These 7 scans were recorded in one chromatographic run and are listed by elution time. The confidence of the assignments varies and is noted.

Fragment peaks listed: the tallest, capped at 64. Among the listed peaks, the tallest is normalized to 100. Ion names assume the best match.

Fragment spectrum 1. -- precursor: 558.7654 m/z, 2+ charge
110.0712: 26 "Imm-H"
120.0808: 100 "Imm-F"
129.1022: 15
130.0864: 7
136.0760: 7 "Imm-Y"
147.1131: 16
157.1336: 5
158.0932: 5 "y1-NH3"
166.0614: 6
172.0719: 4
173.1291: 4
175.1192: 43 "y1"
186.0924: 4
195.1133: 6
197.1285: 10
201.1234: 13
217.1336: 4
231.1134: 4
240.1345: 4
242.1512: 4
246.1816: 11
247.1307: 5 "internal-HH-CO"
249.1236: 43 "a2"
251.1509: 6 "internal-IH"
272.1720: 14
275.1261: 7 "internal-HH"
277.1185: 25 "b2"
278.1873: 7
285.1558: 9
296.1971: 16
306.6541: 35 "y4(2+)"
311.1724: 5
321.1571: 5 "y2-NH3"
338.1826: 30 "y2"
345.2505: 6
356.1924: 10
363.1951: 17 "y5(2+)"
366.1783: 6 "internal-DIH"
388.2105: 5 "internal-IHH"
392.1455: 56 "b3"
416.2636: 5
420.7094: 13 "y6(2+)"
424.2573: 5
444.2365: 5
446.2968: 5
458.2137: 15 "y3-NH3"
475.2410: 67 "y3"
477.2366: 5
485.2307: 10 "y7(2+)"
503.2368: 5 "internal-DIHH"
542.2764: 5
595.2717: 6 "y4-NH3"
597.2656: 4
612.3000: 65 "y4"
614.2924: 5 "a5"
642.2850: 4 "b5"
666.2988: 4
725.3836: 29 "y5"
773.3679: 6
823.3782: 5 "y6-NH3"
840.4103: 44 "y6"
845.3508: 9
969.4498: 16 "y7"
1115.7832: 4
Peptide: FEDIHHYR [99%]
Error: +1.3 ppm

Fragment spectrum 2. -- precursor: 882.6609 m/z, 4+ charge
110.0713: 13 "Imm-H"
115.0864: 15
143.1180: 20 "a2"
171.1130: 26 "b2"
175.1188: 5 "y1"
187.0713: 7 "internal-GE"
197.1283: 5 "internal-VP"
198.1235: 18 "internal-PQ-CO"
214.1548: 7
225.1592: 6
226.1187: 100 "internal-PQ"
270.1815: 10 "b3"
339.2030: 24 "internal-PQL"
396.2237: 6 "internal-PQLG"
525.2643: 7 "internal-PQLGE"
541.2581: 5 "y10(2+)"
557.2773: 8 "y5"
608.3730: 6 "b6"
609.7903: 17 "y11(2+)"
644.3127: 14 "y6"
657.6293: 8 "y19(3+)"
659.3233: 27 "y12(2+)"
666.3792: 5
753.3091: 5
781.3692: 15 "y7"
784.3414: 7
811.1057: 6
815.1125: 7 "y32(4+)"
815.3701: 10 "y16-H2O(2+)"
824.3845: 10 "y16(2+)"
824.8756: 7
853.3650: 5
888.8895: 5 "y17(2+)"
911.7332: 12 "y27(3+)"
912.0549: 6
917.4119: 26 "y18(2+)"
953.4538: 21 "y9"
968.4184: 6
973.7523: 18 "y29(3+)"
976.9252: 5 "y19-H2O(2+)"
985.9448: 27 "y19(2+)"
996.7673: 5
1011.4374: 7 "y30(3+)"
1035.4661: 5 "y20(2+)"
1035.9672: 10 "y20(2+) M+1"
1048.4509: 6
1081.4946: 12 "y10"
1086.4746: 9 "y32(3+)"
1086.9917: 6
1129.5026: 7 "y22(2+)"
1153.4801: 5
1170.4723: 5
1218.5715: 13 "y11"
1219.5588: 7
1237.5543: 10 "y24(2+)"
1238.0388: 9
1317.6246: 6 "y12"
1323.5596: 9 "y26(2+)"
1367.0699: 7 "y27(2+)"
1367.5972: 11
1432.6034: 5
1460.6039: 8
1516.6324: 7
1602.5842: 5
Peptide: GLVPQLGESGDSESTVHGEGSADVHQATHSHTSGR via the M+1 peak [90%]

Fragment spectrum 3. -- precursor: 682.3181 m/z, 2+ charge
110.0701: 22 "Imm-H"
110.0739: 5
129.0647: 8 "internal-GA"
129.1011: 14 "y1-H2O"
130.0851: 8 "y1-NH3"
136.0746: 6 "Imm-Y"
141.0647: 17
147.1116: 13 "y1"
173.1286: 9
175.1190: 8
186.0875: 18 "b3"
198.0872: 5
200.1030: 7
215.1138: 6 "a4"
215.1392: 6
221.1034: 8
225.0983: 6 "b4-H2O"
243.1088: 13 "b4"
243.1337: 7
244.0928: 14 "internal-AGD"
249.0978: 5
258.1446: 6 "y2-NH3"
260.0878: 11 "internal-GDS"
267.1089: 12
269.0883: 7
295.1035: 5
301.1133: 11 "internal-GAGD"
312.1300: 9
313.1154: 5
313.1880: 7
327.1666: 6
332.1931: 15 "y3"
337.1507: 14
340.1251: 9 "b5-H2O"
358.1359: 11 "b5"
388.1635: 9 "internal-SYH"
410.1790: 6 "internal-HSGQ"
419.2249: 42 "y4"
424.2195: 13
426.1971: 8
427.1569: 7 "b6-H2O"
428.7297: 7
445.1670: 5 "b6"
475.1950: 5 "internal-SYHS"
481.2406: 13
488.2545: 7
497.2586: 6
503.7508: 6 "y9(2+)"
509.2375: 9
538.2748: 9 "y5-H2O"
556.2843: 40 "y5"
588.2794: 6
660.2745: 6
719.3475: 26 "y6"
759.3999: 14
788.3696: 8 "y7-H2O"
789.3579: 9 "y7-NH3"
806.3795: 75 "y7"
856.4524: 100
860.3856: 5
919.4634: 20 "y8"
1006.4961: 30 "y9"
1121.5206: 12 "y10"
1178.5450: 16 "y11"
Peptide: GGAGDSLSYHSGQK [99%]
Error: +3.8 ppm

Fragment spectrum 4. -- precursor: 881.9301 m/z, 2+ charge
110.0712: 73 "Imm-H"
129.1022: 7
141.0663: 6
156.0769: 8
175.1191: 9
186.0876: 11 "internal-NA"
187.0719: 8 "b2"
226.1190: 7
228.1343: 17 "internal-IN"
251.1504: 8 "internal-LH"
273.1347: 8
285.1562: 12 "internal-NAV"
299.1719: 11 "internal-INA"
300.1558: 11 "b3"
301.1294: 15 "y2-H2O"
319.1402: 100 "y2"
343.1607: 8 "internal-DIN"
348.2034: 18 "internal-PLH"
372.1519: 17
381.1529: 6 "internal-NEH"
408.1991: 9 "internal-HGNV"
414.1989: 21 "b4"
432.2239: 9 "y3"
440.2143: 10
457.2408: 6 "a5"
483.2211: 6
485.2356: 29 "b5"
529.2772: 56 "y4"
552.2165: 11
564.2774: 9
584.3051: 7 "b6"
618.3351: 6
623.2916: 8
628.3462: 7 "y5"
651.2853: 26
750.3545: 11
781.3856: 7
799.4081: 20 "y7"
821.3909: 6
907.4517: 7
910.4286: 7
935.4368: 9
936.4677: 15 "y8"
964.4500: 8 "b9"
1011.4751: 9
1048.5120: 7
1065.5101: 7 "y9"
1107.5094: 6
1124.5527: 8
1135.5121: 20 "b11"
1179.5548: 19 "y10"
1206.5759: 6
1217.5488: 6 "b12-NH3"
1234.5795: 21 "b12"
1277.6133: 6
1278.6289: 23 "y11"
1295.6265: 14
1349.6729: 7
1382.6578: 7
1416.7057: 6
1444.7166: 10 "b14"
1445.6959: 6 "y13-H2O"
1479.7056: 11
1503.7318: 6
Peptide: ADINAVNEHGNVPLHY [99%]
Error: +1.2 ppm

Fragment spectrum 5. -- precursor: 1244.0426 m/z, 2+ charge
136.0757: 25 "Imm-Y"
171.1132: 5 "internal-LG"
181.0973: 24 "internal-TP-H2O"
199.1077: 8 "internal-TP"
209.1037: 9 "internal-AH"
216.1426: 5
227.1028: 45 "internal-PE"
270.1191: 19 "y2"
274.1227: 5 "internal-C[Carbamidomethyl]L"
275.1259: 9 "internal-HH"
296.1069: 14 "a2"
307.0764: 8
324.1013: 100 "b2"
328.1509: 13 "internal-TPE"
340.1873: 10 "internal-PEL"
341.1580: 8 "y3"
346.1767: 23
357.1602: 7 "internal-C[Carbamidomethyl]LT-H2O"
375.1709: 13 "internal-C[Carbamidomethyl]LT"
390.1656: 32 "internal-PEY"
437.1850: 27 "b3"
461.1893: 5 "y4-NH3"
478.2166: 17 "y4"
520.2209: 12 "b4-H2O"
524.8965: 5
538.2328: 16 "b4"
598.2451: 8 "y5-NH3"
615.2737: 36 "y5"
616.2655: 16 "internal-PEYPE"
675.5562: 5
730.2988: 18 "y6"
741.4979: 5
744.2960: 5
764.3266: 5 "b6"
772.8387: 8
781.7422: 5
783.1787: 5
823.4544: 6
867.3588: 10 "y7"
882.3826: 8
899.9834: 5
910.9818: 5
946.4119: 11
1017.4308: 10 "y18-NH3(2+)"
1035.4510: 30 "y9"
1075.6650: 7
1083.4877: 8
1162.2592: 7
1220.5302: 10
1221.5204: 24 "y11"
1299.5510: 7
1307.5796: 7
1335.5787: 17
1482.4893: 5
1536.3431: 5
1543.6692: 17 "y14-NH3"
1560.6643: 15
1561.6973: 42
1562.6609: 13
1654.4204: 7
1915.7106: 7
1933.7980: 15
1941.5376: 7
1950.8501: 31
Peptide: YC[Carbamidomethyl]LTPEYPELGEPAHN[Deamidated]HHAHN [99%]
Error: -0.1 ppm

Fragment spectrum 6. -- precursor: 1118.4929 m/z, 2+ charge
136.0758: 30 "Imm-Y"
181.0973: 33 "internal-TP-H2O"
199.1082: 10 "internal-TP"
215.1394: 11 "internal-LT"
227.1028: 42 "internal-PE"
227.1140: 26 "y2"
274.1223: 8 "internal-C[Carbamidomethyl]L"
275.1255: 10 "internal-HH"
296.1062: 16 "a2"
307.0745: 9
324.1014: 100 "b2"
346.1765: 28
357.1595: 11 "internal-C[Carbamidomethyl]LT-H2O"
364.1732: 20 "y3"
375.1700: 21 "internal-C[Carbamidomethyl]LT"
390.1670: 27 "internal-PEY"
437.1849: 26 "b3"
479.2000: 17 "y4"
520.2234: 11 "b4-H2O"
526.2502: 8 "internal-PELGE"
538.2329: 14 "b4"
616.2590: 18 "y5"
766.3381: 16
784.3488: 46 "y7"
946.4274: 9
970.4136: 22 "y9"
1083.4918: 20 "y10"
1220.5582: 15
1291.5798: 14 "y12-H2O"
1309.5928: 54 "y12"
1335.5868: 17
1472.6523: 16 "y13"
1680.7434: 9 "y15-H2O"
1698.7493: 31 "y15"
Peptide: YC[Carbamidomethyl]LTPEYPELGEPAHN[Deamidated]HHA [99%]
Error: +1.0 ppm

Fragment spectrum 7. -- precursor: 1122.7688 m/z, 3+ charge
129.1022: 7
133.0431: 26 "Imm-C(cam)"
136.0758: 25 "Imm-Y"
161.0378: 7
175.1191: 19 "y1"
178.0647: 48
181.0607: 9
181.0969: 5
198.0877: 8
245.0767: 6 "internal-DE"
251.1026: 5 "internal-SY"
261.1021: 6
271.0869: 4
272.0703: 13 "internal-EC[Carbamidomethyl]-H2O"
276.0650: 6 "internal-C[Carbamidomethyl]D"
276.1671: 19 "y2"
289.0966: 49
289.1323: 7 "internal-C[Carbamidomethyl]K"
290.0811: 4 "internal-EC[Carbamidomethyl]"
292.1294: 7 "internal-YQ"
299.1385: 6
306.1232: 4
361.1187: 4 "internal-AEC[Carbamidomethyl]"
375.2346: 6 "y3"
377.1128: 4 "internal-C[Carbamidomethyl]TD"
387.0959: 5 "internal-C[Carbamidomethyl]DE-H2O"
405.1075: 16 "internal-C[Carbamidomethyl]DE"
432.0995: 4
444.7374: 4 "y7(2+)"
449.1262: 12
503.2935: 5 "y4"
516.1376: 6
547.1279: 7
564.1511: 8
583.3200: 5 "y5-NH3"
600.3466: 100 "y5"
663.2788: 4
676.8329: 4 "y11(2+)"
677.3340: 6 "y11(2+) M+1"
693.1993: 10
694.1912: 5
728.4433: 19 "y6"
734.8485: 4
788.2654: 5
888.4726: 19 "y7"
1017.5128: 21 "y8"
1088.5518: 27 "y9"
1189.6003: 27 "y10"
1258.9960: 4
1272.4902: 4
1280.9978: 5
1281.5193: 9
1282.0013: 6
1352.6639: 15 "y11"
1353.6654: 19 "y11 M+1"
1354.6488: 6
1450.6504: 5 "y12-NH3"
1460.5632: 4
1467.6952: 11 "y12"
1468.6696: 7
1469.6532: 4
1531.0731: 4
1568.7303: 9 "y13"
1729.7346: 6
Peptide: [Carbamyl]-Q[Deamidated]C[Carbamidomethyl]DELC[Carbamidomethyl]SYYQSC[Carbamidomethyl]C[Carbamidomethyl]TDYTAEC[Carbamidomethyl]KPQVTR [30%]; else [Carbamyl]-QC[Carbamidomethyl]DELC[Carbamidomethyl]SYYQ[Deamidated]SC[Carbamidomethyl]C[Carbamidomethyl]TDYTAEC[Carbamidomethyl]KPQVTR [30%]; else [Carbamyl]-QC[Carbamidomethyl]DELC[Carbamidomethyl]SYYQSC[Carbamidomethyl]C[Carbamidomethyl]TDYTAEC[Carbamidomethyl]KPQVTR via the M+1 peak [30%]

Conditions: The origin of the sample is Homo sapiens. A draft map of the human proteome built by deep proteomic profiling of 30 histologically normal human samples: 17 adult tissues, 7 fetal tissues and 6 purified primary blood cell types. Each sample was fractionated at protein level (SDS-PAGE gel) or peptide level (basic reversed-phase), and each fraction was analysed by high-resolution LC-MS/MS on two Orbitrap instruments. Recorded for this sample: clinical group: histologically normal; time: adult; material: urinary bladder; extract: basic reversed-phase peptide fractionation; method: basic reversed-phase fractionation, LTQ Orbitrap Elite; fraction: 02. MS2 fragmentation method: HCD.